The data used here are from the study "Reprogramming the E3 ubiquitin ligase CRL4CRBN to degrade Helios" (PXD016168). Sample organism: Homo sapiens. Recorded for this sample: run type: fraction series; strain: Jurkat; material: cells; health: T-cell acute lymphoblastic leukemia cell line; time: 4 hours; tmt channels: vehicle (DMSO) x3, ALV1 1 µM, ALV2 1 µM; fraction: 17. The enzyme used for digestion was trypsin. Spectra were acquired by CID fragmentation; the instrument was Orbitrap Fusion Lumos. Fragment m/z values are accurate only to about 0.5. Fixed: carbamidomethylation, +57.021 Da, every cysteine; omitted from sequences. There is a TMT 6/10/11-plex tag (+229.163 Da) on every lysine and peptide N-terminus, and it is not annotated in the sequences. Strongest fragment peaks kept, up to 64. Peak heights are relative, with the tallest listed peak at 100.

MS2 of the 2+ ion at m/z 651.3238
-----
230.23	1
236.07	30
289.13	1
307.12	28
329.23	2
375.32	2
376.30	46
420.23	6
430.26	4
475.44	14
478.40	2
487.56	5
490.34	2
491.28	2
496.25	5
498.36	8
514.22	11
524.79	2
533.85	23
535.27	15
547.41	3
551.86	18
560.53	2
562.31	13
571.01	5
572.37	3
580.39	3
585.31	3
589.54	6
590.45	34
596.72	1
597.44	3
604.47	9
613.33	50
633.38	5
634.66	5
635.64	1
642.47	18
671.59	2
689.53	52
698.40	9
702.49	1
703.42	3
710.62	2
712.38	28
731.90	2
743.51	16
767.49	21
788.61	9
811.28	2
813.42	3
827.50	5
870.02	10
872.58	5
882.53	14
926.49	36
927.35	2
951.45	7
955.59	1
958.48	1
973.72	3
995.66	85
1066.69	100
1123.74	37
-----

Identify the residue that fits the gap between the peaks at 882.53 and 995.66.
The two peaks differ by 113.13; this matches leucine or isoleucine (L/I), residue mass 113.08.

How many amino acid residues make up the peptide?
9 amino acid residues.

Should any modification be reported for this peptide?
No, nothing to report.

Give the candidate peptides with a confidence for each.
NFLYDIAGC (prob. 99%)

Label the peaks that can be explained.
* 1066.69 = b7
* 995.66 = b6
* 1123.74 = b8
* 236.07 = y2
* 307.12 = y3
* 767.49 = b4
* 642.47 = parent-H2O(2+)
* 535.27 = y5
* 882.53 = b5
* 604.47 = b3
* 698.40 = y6
* 420.23 = y4
* 491.28 = b2
* 289.13 = y3-H2O

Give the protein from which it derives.
GMP synthase [glutamine-hydrolyzing] (GMPS, P49915), residues 205 to 213.

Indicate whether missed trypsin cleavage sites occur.
No site was missed.

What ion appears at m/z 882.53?
The peak at m/z 882.53 belongs to b5, i.e. the first 5 residues (NFLYD), charge 1+.